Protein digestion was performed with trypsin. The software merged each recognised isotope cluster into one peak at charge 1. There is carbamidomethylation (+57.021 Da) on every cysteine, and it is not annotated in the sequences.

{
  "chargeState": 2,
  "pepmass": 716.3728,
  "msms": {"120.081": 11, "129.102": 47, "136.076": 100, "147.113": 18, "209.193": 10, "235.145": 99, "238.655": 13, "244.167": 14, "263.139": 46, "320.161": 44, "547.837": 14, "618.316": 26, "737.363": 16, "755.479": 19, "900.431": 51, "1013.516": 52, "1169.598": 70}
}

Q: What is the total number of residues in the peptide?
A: Peptide length = 13 residues.

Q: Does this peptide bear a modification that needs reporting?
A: None.

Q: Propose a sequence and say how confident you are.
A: YVGVLYAGMMVTK, 99%

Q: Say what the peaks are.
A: y1 at 147.113 | y7 at 737.363 | y8 at 900.431 | y9 at 1013.516 | y11 at 1169.598 | b2 at 263.139 | b3 at 320.161 | y1-H2O at 129.102 | a2 at 235.145 | immonium Y at 136.076

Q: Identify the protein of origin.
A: Trifunctional purine biosynthetic protein adenosine-3 (LOC118268814, A0A9R0F2U1, Spodoptera frugiperda), residues 270 to 282; the same sequence is also encoded elsewhere (other genes: 2).

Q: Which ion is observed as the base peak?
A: The identity of the m/z 136.076 peak is immonium Y: the immonium ion of tyrosine.